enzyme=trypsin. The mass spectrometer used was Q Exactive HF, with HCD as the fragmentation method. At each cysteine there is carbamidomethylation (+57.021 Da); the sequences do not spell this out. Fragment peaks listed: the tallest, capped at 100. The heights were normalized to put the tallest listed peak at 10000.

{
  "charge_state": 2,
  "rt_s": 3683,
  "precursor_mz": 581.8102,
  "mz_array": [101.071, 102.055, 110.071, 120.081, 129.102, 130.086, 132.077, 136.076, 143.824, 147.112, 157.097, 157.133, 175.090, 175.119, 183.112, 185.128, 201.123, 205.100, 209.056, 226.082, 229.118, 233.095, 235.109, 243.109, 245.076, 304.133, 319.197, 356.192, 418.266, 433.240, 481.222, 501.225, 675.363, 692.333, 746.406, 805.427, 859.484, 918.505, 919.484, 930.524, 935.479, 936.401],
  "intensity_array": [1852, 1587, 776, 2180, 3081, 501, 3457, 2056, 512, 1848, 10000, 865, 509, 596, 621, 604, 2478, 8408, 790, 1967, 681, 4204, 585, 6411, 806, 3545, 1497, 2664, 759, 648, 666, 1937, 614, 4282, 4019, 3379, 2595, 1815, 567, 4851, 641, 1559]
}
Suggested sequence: TMALAQEVATK, firm
Monoisotopic mass: 1161.6064 Da
Precursor mass error: -0.4 ppm
Bonds covered: 7 of 10
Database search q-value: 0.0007
Measured neutral mass: 1161.606 Da
Residues whose order the peaks leave open: T1-M2, Q6-E7, A9-T10
Annotation:
* 101.071 = Imm-Q
* 102.055 = Imm-E
* 129.102 = y_1-H2O
* 130.086 = y_1-NH3
* 147.112 = y_1
* 205.100 = a_2
* 233.095 = b_2
* 304.133 = b_3
* 319.197 = y_3
* 418.266 = y_4
* 675.363 = y_6
* 746.406 = y_7
* 859.484 = y_8
* 930.524 = y_9